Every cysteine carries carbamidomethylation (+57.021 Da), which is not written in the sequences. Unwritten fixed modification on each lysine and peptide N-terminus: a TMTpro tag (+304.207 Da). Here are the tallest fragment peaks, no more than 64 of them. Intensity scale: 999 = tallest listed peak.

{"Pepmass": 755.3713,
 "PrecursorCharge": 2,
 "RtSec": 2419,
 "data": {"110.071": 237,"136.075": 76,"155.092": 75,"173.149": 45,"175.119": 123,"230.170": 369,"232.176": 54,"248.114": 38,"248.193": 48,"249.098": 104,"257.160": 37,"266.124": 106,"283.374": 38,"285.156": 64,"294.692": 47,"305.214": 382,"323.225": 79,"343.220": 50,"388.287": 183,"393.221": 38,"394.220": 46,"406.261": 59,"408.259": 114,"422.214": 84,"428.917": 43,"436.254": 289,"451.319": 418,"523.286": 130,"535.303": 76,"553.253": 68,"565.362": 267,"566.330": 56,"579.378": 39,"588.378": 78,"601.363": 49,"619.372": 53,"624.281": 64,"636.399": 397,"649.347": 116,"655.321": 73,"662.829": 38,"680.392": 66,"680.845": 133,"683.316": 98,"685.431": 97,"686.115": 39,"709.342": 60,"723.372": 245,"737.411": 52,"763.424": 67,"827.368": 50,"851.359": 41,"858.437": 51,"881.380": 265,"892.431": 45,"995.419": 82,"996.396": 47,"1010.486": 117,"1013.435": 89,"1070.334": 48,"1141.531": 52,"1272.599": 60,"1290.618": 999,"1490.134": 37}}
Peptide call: MSCM[Oxidation]DNK - 0.99
Calculated mass: 1508.7283 Da; Cleavages seen: 6 of 6; Protein's organism: Mus musculus; Order not shown by the fragments: none
Fragment assignments: 305.214 [cleaved tag], 408.259 [a1], 436.254 [b1], 451.319 [y1], 523.286 [b2], 565.362 [y2], 655.321 [a3], 680.392 [y3], 683.316 [b3], 723.372 [parent-CH4SO++], 763.424 [y4-CH4SO], 881.380 [b5-CH4SO], 995.419 [b6-CH4SO], 1010.486 [y6-CH4SO]

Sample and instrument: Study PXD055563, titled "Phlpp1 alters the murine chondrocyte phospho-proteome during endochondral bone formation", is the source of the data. In terms of species, the sample is from Mus musculus. Sample details: material: chondrocytes; extract: total protein (unenriched); fraction: 04. The digest was prepared with trypsin. The spectra were recorded on Orbitrap Fusion Lumos.